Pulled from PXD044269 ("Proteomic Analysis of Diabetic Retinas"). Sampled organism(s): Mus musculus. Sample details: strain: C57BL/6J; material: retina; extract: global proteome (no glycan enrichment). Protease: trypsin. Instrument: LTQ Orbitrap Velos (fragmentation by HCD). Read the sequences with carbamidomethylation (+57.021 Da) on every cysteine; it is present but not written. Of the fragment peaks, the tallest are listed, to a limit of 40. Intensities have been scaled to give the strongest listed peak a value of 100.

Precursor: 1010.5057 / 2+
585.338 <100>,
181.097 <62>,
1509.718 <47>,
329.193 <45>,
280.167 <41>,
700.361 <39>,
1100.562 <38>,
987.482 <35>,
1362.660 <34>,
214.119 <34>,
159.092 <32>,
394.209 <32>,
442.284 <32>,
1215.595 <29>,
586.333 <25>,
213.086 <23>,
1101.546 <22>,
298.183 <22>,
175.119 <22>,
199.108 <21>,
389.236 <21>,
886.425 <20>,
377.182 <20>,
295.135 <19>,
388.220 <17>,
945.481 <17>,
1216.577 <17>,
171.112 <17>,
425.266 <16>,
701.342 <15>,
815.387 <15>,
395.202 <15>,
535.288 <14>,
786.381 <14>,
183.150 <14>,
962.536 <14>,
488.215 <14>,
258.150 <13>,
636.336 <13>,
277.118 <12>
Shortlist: {"VNPTVFFDITADDE[Methyl]PLGR": 0.85}
Mods: methylation on E14
Formula: C91H138N22O30
Calculated mass: 2018.9949 Da
Precursor mass error: +1.0 ppm
Bonds covered: 12 of 17
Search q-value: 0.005
From protein: Peptidyl-prolyl cis-trans isomerase A (Ppia, P17742)
Protein positions: 2-19
Species: Mus musculus
Precursor neutral mass: 2018.997 Da
Stretches of unproven order: V1-N2, P3-V5, P15-G17
Fragment matches: 171.112 = LG internal, 175.119 = y1, 181.097 = PT-H2O internal, 199.108 = PT internal, 214.119 = b2, 394.209 = b4-H2O, 442.284 = y4, 585.338 = y5, 700.361 = y6, 815.387 = y7, 886.425 = y8, 987.482 = y9, 1100.562 = y10, 1215.595 = y11, 1362.660 = y12, 1509.718 = y13